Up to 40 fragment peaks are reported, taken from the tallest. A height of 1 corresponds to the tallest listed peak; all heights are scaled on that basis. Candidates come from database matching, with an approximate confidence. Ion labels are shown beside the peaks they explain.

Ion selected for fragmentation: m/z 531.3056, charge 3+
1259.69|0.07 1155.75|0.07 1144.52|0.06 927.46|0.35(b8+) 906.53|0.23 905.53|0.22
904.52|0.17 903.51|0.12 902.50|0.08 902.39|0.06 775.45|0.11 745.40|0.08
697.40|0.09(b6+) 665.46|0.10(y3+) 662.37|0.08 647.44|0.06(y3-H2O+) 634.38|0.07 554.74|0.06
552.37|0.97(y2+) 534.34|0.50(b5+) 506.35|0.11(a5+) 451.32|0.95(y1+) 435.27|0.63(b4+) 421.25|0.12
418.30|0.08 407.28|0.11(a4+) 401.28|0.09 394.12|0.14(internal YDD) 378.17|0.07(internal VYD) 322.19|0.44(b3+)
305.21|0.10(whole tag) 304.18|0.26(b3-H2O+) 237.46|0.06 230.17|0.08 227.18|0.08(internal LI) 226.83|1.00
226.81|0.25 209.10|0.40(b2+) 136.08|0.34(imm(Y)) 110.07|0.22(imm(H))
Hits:
#1 HALIVYDDLTK(tmtpro) | near certain, 99%
Precursor error: +0.5 ppm
Matched intensity: 65%
Cleavages seen: 8 of 10
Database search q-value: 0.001
From protein: ATP synthase subunit alpha (atpA, Q6MGM5)

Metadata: Peptides were produced with trypsin as the protease. Instrument = Orbitrap Fusion Lumos.